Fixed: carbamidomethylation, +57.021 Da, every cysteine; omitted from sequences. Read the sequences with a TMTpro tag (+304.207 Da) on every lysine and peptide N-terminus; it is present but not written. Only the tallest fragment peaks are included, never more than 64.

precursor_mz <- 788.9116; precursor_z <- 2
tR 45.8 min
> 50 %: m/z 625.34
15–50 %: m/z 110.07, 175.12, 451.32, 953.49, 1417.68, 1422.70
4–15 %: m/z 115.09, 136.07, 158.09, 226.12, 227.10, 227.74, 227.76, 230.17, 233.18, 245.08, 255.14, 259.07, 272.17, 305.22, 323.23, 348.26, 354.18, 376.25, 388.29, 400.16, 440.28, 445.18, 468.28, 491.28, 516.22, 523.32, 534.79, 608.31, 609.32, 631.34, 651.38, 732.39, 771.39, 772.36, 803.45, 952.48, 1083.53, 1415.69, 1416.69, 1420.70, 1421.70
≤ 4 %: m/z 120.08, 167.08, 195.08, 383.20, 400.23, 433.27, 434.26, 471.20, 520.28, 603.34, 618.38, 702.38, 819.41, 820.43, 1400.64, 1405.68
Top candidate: AFQWDPQQPR
Reliability: 0.99
Protein: WD repeat-containing protein WRAP73 (WRAP73, Q9P2S5)
Position in protein: 378-387
Taxon: Homo sapiens
Stretches of unproven order: W4-D5, P6-Q7
Ions assigned: 120.08 imm(F) | 158.09 y1-NH3 | 175.12 y1 | 255.14 y2-NH3 | 272.17 y2 | 305.22 intact tag | 348.26 a1 | 354.18 int. PQQ | 376.25 b1 | 383.20 y3-NH3 | 400.23 y3 | 523.32 b2 | 608.31 y5-NH3 | 625.34 y5 | 651.38 b3 | 820.43 b4-NH3 | 952.48 b5

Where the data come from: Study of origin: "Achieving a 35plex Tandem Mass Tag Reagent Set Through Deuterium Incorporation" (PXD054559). The sample originates from Homo sapiens. Sample details: material: cells. Proteins were subjected to digestion with trypsin. Fragmentation method: HCD.